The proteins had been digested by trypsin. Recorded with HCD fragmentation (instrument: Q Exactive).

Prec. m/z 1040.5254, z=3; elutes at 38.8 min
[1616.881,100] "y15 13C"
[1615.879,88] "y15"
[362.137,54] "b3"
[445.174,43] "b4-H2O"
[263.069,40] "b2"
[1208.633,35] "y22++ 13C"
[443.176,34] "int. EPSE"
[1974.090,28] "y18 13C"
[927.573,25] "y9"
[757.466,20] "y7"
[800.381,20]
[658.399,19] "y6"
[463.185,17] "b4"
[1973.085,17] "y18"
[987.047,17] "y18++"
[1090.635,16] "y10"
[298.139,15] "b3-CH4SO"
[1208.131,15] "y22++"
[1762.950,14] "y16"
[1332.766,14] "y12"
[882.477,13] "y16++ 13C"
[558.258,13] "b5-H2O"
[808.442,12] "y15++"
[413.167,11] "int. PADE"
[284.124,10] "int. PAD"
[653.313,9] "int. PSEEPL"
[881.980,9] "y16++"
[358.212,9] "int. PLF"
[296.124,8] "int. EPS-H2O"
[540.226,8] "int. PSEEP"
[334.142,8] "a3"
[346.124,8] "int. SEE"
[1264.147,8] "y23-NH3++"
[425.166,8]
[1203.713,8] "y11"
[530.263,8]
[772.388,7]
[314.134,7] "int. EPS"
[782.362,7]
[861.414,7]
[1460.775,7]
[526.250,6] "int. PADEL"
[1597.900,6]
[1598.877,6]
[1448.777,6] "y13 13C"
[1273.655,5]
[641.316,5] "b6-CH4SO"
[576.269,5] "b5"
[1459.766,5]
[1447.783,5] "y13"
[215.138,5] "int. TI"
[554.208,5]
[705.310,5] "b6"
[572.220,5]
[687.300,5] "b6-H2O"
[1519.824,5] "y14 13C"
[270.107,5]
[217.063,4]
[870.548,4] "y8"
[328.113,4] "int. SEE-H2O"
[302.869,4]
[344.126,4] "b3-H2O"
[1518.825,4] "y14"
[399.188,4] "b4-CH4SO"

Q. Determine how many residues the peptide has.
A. Residues: 28.

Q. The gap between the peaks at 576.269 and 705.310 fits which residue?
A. That is a gap of 129.041, so it matches glutamate (E) (residue mass 129.043).

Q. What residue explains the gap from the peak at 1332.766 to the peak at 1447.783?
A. The interval measures 115.017 and matches aspartate (D), residue mass 115.027.

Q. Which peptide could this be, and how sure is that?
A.
1. M(+15.99)DVTIEPSEEPLFPADELYGIVGANLKR: 99%